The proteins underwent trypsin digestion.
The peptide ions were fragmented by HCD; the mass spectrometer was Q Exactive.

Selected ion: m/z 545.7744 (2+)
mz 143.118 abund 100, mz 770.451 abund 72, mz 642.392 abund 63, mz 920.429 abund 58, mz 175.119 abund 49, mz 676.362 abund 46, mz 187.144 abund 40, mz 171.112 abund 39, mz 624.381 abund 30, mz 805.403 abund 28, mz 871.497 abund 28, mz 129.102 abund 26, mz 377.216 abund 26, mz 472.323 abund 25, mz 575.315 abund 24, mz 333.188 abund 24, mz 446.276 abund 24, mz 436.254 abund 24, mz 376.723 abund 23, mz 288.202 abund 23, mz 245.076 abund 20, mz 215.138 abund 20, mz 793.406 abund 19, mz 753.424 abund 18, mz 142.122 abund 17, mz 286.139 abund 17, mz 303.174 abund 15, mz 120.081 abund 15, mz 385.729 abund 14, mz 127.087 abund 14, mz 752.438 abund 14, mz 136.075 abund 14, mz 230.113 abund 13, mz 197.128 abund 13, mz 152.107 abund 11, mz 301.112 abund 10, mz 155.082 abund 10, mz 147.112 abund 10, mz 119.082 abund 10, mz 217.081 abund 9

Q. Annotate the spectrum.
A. a2+ at 143.118; b2+ at 171.112; y1+ at 175.119; b3+ at 286.139; y3+ at 333.188; y4+ at 446.276; y5+ at 575.315; y6+ at 676.362; y7+ at 805.403; y8+ at 920.429

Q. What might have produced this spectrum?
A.
1. GLDETEISAR, probability 99%

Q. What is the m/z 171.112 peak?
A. m/z 171.112 = b2+; the first 2 residues (GL), charge 1+.